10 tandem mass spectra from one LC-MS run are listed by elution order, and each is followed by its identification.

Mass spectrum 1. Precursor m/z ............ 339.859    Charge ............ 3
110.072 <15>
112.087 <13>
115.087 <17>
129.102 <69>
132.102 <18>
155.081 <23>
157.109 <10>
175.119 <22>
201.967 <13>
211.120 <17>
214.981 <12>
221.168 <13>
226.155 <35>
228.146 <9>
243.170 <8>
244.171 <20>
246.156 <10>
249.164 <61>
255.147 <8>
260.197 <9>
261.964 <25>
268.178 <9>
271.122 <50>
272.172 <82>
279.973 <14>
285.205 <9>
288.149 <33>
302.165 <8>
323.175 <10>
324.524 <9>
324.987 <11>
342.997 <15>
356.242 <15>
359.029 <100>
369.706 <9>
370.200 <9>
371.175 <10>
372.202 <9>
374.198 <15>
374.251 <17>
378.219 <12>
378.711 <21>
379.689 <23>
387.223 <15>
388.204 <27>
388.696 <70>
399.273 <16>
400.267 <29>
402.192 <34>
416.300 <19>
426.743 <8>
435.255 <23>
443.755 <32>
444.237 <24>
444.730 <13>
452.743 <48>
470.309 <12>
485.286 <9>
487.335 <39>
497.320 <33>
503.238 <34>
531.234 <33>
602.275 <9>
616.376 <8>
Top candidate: MRNEARKL
Probability correct: 99%
Lower-ranked matches: none found
Interpreted peaks: imm R-NH3 112.09 | y1 132.10 | y2-NH3 243.17 | y4++ 244.17 | y2 260.20 | b2-NH3 271.12 | b2 288.15 | internal ARK 356.24 | b6-NH3++ 371.18 | a3 374.20 | b6++ 379.69 | y3-NH3 399.27 | b3 402.19 | y3 416.30 | y7-NH3++ 435.26 | y4-NH3 470.31 | internal EARK 485.29 | y4 487.34 | a4 503.24 | b4 531.23 | b5 602.28 | y5 616.38

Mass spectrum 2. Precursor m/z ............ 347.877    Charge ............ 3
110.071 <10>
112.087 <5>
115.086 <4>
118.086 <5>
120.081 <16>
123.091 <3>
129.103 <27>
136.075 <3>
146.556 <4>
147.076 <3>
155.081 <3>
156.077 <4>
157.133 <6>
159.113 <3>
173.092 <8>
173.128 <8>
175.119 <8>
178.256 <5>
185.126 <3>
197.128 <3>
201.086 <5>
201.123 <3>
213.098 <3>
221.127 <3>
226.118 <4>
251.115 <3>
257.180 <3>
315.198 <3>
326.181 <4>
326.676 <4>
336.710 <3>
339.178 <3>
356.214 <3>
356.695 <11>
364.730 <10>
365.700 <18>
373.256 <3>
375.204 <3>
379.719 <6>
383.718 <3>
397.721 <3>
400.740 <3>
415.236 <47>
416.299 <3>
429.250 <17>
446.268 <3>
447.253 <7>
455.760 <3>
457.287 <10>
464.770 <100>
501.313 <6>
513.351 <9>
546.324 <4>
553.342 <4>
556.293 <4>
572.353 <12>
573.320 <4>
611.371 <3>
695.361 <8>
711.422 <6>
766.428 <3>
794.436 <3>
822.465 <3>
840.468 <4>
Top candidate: IAERAQRVV
Probability correct: 99%
Lower-ranked matches: none found
Interpreted peaks: imm R-NH3 112.09 | y1 118.09 | a2 157.13 | b2 185.13 | b6-H2O++ 326.18 | b6-NH3++ 326.68 | y6-NH3++ 356.21 | y6++ 364.73 | y3 373.26 | y7++ 429.25 | y8-H2O++ 455.76 | y8++ 464.77 | y4 501.31 | y5 572.35 | y6-NH3 711.42 | y7-NH3 840.47

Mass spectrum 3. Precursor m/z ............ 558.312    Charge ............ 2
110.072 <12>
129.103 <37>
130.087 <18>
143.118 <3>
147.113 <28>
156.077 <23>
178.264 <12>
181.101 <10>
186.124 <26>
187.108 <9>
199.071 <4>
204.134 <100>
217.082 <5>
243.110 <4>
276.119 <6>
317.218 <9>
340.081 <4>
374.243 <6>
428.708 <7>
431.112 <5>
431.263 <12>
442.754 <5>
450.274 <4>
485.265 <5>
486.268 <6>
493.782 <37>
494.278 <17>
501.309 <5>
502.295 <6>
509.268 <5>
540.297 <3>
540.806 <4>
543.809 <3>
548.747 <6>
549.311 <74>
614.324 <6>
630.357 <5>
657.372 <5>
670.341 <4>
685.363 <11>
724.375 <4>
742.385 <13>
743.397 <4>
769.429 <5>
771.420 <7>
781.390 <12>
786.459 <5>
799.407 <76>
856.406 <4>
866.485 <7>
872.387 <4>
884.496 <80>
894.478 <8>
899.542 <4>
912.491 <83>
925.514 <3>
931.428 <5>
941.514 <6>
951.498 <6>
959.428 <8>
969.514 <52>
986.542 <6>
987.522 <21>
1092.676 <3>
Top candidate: ESIRQAGGIGK
Probability correct: 99%
Lower-ranked matches: none found
Interpreted peaks: y1-H2O 129.10 | y1-NH3 130.09 | y1 147.11 | y2-H2O 186.12 | y2-NH3 187.11 | b2-H2O 199.07 | y2 204.13 | b2 217.08 | y3 317.22 | y4 374.24 | y5 431.26 | y9++ 450.27 | b10++ 485.27 | b4 486.27 | y6 502.30 | precursor-H2O++ 549.31 | b5 614.32 | y7 630.36 | a6 657.37 | b6 685.36 | b7-H2O 724.38 | b7 742.39 | y8-NH3 769.43 | b8-H2O 781.39 | y8 786.46 | b8 799.41 | a9 884.50 | b9-H2O 894.48 | y9 899.54 | b9 912.49 | a10 941.51 | b10-H2O 951.50 | b10 969.51

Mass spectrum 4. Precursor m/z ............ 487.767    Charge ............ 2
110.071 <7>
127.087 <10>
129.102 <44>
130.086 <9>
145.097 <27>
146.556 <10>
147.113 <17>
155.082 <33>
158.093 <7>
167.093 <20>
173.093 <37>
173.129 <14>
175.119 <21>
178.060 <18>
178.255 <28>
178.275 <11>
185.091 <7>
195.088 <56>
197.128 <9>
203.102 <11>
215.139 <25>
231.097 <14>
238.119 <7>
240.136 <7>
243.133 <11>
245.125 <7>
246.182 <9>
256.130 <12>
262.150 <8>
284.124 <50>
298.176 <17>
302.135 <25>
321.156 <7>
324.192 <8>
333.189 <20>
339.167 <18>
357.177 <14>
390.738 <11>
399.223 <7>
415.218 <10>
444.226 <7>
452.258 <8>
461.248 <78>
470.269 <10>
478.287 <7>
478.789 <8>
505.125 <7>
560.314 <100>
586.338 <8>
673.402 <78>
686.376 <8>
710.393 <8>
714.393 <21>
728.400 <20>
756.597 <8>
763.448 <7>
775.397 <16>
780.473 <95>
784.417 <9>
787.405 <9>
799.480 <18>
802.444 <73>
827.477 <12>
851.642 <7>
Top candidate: ATELVQASR
Probability correct: 99%
Lower-ranked matches: none found
Interpreted peaks: a2 145.10 | b2-H2O 155.08 | y1-NH3 158.09 | b2 173.09 | y1 175.12 | internal TE-CO 203.10 | internal EL-CO 215.14 | internal TE 231.10 | internal EL 243.13 | y2-NH3 245.13 | y2 262.15 | b3-H2O 284.12 | b3 302.14 | y3 333.19 | b4 415.22 | y4-NH3 444.23 | y4 461.25 | y5 560.31 | y6 673.40 | y7 802.44

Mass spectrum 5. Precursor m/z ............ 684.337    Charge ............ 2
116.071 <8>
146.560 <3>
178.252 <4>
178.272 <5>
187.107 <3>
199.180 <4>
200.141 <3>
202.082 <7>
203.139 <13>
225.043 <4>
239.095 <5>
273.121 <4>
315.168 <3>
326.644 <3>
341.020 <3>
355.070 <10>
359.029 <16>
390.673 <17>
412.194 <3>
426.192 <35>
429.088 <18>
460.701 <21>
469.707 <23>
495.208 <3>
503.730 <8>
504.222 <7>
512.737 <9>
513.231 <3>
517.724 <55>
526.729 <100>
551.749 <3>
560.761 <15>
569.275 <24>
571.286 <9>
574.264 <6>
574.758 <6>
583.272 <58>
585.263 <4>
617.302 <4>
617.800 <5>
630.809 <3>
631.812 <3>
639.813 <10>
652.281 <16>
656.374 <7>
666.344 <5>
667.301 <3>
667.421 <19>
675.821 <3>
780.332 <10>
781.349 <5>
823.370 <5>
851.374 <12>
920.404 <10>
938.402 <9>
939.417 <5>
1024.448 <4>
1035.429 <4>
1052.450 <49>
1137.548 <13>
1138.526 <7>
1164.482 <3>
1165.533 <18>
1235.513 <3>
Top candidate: HRGDADQASNILA
Probability correct: 99%
Lower-ranked matches: none found
Interpreted peaks: internal SN 202.08 | y2 203.14 | internal ASN 273.12 | internal SNI 315.17 | b6++ 326.64 | b7++ 390.67 | b8++ 426.19 | b9-H2O++ 460.70 | b9++ 469.71 | b10-H2O++ 517.72 | b10++ 526.73 | b11-H2O++ 574.26 | b11-NH3++ 574.76 | b11++ 583.27 | b12-H2O++ 630.81 | b12++ 639.81 | b6 652.28 | precursor-NH3++ 675.82 | b7 780.33 | b8 851.37 | b9-H2O 920.40 | b9 938.40 | b10-NH3 1035.43 | b10 1052.45 | b11 1165.53

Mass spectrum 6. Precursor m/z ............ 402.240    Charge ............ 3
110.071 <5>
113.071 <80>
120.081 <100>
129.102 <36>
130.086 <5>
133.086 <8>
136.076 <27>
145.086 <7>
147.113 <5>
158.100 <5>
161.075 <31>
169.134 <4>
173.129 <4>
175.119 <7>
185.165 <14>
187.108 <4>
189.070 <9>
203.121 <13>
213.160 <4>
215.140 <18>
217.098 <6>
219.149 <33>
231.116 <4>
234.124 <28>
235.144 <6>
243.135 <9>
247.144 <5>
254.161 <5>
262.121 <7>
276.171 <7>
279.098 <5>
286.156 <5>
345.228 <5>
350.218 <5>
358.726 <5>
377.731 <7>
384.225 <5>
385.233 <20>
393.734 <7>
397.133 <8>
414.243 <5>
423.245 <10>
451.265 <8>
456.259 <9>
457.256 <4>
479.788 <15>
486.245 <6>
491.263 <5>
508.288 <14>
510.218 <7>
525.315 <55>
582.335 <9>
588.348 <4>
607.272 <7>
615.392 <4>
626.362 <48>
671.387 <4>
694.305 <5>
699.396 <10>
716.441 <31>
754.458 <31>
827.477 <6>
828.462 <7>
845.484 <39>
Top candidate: FVIETARQLK
Probability correct: 99%
Lower-ranked matches: none found
Interpreted peaks: imm F 120.08 | y1-H2O 129.10 | y1-NH3 130.09 | y1 147.11 | a2 219.15 | b2 247.14 | y6++ 358.73 | y7-H2O++ 414.24 | y7++ 423.25 | y8++ 479.79 | y5 615.39 | y6 716.44 | y7-H2O 827.48 | y7-NH3 828.46 | y7 845.48

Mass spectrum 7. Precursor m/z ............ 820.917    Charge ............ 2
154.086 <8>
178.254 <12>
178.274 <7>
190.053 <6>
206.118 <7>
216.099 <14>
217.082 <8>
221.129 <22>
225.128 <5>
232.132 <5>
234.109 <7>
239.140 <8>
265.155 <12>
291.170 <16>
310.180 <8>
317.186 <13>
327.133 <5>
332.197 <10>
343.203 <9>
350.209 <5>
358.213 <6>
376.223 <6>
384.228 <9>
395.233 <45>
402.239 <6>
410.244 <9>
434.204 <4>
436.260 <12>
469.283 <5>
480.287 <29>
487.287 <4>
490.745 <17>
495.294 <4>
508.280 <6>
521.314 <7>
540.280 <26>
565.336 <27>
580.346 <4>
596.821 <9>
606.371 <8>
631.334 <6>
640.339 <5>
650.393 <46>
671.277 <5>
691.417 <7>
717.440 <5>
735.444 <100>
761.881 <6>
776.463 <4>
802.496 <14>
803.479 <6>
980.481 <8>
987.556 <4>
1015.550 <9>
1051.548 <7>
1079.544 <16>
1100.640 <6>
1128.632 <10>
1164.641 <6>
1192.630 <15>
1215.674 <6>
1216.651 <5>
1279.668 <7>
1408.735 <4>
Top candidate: [+42.0106]-M[+15.9949]MGHRPVLVLSQNT
Probability correct: 85%
Lower-ranked matches: [+42.0106]-MM[+15.9949]GHRPVLVLSQNT [15%]
Interpreted peaks for the first candidate: b1 190.05 | y2-H2O 216.10 | y2-NH3 217.08 | y2 234.11 | b7++ 434.20 | b8++ 490.75 | b9++ 540.28 | b10++ 596.82 | b11-H2O++ 631.33 | b11++ 640.34 | b5 671.28 | b8 980.48 | b9-CH4SO 1015.55 | b9 1079.54 | b10-CH4SO 1128.63 | a10 1164.64 | b10 1192.63 | b11-CH4SO 1215.67 | b11 1279.67

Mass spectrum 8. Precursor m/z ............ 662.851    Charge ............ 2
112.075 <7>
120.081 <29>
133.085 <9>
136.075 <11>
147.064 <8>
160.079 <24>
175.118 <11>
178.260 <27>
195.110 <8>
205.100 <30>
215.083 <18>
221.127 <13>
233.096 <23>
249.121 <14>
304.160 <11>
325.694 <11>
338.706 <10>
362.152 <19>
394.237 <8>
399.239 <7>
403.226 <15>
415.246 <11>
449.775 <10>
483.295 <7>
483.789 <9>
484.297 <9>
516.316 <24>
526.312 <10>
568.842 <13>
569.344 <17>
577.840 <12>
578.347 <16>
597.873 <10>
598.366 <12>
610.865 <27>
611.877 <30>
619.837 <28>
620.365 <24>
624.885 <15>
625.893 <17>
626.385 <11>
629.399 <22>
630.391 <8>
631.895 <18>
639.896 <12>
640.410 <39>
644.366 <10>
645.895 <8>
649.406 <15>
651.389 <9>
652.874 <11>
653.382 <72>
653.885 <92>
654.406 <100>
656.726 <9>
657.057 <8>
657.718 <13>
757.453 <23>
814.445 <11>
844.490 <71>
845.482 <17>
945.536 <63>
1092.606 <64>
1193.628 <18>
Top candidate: MTFTSQLIVER
Probability correct: 99%
Lower-ranked matches: none found
Interpreted peaks: imm F 120.08 | y1 175.12 | a2 205.10 | b2-H2O 215.08 | b2 233.10 | y2 304.16 | b3-H2O 362.15 | y3 403.23 | y4 516.32 | y5 629.40 | y6 757.45 | y7 844.49 | y8 945.54 | y9 1092.61

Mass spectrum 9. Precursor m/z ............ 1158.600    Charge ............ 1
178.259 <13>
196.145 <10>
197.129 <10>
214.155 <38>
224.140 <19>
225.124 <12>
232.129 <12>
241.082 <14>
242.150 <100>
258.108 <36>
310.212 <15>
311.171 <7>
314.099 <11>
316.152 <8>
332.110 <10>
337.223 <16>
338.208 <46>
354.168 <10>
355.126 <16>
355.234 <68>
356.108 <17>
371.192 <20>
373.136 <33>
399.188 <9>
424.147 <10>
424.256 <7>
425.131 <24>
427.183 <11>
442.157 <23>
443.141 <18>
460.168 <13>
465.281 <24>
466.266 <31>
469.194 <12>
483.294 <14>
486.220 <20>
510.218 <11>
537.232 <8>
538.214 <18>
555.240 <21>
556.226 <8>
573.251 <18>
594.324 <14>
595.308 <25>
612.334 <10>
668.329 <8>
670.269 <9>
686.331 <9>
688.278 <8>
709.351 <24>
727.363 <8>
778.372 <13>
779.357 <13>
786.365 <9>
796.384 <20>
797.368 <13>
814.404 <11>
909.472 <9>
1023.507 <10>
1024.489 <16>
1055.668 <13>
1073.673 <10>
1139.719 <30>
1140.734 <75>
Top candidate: QLLQEDSLNV
Probability correct: 99%
Lower-ranked matches: none found
Interpreted peaks: a2 214.16 | y2 232.13 | b2 242.15 | internal EDS-H2O 314.10 | internal DSL 316.15 | internal EDS 332.11 | internal QED-H2O 355.13 | b3 355.23 | internal LQE 371.19 | internal QED 373.14 | internal QEDS 460.17 | b4 483.29 | internal LQED 486.22 | b5-H2O 594.32 | b5-NH3 595.31 | b5 612.33 | b6-H2O 709.35 | b6 727.36 | y7-H2O 786.37 | b7-H2O 796.38 | b7-NH3 797.37 | b7 814.40 | b8-H2O 909.47 | b9-H2O 1023.51 | b9-NH3 1024.49

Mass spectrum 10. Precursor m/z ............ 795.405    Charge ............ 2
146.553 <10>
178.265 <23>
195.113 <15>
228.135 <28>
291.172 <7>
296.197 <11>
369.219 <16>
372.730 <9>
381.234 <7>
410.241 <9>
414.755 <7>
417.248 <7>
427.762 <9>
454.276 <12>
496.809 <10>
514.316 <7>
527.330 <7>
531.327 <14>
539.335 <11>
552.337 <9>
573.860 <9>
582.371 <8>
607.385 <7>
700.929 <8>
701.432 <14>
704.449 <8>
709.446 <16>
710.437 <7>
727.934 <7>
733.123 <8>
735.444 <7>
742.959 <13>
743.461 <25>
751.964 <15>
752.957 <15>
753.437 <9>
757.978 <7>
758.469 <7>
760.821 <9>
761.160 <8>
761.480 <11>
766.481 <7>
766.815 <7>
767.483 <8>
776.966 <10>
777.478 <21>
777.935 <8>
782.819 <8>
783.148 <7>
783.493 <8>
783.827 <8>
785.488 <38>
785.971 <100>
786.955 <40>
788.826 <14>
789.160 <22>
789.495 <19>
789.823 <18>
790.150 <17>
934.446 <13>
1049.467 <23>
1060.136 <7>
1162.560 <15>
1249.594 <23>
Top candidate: LNLSLDSSDVERLE
Probability correct: 90%
Lower-ranked matches: none found
Interpreted peaks: b2 228.14 | b4-H2O 410.24 | y3 417.25 | y8 934.45 | y9 1049.47 | y10 1162.56 | y11 1249.59

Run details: Sample: Homo sapiens. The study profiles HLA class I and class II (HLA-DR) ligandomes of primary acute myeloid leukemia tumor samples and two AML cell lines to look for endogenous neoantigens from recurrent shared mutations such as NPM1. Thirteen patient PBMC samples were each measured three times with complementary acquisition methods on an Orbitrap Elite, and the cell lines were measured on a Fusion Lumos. Recorded for this sample: clinical group: acute myeloid leukemia; extract: HLA-bound peptides (immunoprecipitation). No protease was added before measurement. Fragmentation method: HCD.